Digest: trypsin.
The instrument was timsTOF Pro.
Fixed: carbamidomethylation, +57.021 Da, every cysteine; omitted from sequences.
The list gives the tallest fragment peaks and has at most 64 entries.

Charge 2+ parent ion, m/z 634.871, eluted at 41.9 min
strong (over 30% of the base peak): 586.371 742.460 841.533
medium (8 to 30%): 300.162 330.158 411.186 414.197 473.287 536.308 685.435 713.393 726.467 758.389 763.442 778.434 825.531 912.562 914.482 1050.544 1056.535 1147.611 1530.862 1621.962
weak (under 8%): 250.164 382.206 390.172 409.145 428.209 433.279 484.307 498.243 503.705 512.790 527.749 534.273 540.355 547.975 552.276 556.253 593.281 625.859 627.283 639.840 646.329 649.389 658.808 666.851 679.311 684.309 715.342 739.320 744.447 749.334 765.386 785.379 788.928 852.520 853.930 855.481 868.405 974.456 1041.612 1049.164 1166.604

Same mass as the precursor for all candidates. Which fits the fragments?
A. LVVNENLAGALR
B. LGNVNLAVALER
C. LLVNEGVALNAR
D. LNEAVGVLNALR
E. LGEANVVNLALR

The answer is D, LNEAVGVLNALR. Series b and y, matched ions: 0 for A, 0 for B, 1 for C, 8 for D and 2 for E.

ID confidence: 0.99
Interpreted peaks:
742.460,y7
841.533,y8
586.371,y5
912.562,y9
685.435,y6
473.287,y4
411.186,b4-NH3
778.434,b8-H2O
1041.612,y10
625.859,prec-H2O^2
512.790,y10-NH3^2
428.209,b4